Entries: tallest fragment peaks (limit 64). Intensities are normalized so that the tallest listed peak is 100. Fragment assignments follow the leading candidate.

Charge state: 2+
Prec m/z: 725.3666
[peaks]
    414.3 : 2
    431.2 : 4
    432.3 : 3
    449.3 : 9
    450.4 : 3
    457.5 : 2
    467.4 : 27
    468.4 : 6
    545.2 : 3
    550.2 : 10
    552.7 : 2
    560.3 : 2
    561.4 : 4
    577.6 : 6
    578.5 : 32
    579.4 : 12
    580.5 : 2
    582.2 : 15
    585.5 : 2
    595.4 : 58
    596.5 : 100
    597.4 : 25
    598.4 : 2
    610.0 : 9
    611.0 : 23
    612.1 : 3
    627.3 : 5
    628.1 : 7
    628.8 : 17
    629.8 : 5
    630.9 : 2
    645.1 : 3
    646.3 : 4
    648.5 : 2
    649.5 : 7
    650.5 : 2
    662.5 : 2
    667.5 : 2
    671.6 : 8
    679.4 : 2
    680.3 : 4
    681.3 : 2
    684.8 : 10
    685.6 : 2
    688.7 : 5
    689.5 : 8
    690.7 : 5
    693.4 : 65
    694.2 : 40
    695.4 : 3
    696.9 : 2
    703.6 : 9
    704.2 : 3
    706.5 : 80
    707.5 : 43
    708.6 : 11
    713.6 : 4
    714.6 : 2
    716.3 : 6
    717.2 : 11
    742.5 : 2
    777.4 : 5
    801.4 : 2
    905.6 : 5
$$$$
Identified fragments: b5 at 545.2, y10(2+) at 582.2, precursor-NH3(2+) at 717.2, y6 at 777.4, b7 at 801.4, y7 at 905.6
Top hit: (cam)-TEGAEKKQQM(ox)AR 30%

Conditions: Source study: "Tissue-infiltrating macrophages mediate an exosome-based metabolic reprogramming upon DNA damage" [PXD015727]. Organism of origin: Mus musculus. The sample: run type: fraction series; material: bone marrow-derived macrophage conditioned medium; medium: serum-free medium; time: 24 hours culture; extract: SDS-PAGE gel slices, in-gel trypsin digest. Digestion of the proteins employed trypsin. What were the spectra measured on? LTQ Orbitrap. Fragment masses are of low resolution, good to about 0.5 m/z.